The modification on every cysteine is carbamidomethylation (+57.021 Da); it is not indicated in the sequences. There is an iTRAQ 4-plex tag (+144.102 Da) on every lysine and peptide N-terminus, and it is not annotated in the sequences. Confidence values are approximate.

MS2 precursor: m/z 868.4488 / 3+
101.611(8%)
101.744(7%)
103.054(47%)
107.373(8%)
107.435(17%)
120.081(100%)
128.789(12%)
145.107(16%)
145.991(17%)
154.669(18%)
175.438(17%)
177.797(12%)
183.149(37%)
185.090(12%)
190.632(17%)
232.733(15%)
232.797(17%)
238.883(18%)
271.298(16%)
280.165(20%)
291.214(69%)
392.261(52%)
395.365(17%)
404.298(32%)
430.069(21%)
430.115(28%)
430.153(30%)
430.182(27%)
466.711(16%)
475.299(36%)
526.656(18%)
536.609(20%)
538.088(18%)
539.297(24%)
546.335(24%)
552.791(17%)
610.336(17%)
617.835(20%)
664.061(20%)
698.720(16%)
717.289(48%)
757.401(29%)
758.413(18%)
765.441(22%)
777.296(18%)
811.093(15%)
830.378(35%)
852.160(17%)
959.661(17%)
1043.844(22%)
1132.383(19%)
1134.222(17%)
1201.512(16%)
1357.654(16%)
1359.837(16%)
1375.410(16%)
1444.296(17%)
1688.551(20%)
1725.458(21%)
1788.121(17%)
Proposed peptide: NDNDNIFLSPLSISTAFAM(ox)TK (high, 90%)
Elemental formula: C109[13C]6H183N27[15N]2O37S
Precursor mass error: +2.0 ppm
Matched intensity: 33%
Bond coverage: 7 of 20
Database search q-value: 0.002
Taxon: Homo sapiens
Measured neutral mass: 2602.325 Da
Order not fixed by the main ion series: N1-N5, F7-A16
Fragment annotation: 120.081 is imm F, 145.107 is tag ion, 291.214 is y1+, 392.261 is y2+, 475.299 is y3-CH4SO+, 539.297 is y3+, 546.335 is y4-CH4SO+, 610.336 is y4+, 717.289 is b5+, 757.401 is y5+, 830.378 is b6+

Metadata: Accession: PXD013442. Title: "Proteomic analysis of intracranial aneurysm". Species of origin: Homo sapiens. Conditions of this sample: material: brain vessel tissue; groups in itraq mix: control and three intracranial aneurysm subgroups (pooled). Digestion was done with trypsin. For these measurements the instrument was LTQ Orbitrap and fragmentation was done by HCD.